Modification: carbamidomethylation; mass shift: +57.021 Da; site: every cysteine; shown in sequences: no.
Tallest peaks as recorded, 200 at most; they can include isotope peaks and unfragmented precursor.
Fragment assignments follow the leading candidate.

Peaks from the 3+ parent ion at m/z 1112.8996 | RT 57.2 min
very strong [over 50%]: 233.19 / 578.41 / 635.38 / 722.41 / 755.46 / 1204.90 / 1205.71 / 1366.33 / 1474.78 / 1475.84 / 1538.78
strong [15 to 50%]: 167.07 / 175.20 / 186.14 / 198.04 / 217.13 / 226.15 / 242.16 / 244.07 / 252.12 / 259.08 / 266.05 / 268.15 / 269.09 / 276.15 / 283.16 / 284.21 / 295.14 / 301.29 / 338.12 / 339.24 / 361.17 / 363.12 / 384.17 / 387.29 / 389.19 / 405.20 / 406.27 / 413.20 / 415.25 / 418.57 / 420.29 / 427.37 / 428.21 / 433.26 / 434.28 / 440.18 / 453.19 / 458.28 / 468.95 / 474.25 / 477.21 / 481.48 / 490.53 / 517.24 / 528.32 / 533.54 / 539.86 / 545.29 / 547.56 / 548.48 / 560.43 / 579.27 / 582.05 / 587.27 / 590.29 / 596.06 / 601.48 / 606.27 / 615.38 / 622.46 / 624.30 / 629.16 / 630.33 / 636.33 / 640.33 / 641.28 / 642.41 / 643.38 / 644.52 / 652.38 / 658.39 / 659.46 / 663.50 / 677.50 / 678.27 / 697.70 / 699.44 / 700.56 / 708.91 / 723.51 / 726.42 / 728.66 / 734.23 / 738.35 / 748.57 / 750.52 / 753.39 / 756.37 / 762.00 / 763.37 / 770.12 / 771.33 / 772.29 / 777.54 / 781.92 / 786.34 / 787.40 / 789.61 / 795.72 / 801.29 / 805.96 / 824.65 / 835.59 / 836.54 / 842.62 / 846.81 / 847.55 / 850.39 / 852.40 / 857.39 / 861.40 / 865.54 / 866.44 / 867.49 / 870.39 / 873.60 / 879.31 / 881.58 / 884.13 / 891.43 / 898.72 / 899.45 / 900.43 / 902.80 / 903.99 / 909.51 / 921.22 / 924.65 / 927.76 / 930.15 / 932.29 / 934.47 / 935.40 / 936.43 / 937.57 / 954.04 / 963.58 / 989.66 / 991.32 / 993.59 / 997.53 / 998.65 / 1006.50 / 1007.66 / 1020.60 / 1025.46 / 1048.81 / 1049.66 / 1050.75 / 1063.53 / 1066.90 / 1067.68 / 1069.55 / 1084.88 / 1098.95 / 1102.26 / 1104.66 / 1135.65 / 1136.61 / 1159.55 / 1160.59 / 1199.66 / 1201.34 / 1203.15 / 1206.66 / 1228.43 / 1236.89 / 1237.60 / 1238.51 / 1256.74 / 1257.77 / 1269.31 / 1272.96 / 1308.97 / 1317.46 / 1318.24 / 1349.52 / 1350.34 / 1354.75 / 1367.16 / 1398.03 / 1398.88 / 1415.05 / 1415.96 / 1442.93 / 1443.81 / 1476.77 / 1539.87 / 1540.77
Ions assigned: [(244.07, "y(2)"), (301.29, "y(3)"), (545.29, "y(5)"), (642.41, "y(6)"), (699.44, "y(7)"), (786.34, "y(8)"), (899.45, "y(9)"), (1199.66, "y(13)"), (770.12, "y(17)(2+)"), (1236.89, "y(25)(2+)"), (1349.52, "y(28)(2+)"), (1398.03, "y(29)(2+)"), (1474.78, "y(31)(2+)"), (389.19, "b(3)"), (640.33, "b(6)"), (865.54, "b(9)"), (226.15, "y(2)-H2O"), (233.19, "a(2)"), (1538.78, "y(17) or y(32)(2+)"), (787.40, "y(8)+i"), (900.43, "y(9)+i")]
Ranked matches: {"LFQGPPPGAPPTHPQLYPGNASGGVLSGPPM(+15.99)GPK": "fairly high"}
PTMs: oxidation on M31
Bonds covered: 13 of 33
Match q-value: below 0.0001
Taxon: Mus musculus

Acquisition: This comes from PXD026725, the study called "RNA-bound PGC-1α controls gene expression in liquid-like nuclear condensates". This sample is of Mus musculus origin. The proteins were cleaved with trypsin. Expect fragment mass errors of up to 0.5 m/z.